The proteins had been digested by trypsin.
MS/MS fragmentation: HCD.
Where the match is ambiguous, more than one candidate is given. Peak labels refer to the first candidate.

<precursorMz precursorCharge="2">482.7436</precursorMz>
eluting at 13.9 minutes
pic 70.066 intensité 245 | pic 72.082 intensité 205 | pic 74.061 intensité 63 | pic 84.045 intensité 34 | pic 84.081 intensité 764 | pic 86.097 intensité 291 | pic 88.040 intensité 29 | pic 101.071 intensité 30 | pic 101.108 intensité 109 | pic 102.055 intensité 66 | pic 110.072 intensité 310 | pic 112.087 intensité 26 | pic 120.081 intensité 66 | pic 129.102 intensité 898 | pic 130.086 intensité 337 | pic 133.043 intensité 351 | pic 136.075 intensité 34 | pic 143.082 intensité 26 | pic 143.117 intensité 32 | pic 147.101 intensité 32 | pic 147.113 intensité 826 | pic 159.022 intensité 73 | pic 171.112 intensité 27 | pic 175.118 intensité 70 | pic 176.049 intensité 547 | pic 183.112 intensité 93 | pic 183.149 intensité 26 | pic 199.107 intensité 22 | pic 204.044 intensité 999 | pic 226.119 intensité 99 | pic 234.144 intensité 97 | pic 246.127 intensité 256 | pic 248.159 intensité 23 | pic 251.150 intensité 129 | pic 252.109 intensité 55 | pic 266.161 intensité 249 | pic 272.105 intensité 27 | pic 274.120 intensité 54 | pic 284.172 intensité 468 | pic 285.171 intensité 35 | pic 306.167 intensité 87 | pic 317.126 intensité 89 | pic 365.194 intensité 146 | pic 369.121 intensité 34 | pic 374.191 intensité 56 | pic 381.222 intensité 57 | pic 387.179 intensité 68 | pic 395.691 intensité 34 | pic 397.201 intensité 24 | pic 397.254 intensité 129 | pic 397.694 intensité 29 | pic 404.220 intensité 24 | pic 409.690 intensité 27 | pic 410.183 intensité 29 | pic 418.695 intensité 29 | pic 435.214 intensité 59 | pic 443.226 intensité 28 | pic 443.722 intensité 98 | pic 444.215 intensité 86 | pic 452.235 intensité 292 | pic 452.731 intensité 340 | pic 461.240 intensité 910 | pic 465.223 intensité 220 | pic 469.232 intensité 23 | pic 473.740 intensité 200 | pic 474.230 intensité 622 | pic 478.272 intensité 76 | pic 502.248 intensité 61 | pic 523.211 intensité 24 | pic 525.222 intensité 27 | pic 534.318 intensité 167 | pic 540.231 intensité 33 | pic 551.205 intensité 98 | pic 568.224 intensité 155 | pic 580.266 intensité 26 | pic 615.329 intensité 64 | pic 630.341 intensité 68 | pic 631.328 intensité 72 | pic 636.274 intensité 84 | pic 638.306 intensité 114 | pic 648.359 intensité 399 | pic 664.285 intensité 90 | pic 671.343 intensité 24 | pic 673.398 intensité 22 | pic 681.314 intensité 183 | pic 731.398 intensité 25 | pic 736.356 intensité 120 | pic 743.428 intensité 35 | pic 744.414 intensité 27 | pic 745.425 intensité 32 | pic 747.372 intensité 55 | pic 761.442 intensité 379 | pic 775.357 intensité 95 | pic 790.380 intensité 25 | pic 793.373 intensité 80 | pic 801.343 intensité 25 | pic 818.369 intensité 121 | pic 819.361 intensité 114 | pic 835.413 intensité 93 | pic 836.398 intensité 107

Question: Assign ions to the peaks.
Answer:
* 147.113 = y1
* 284.172 = y2
* 397.254 = y3
* 534.318 = y4
* 648.359 = y5
* 761.442 = y6
* 381.222 = y6^2
* 204.044 = b1
* 317.126 = b2
* 568.224 = b4
* 681.314 = b5
* 818.369 = b6
* 409.690 = b6^2
* 129.102 = y1-18
* 130.086 = y1-17
* 266.161 = y2-18
* 631.328 = y5-17
* 744.414 = y6-17
* 551.205 = b4-17
* 664.285 = b5-17
* 801.343 = b6-17
* 176.049 = a1
* 540.231 = a4
* 790.380 = a6
* 473.740 = precursor-18^2
* 474.230 = precursor-17^2
* 251.150 = int(HL)
* 252.109 = int(NH)
* 365.194 = int(INH)
* 502.248 = int(NHLH)
* 84.081 = immonium K-17
* 86.097 = immonium L/I
* 101.108 = immonium K
* 110.072 = immonium H
* 133.043 = immonium C(cam)

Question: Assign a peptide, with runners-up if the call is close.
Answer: [Carbamyl]-C[Carbamidomethyl]INHLHK
Estimated confidence: confident, 99%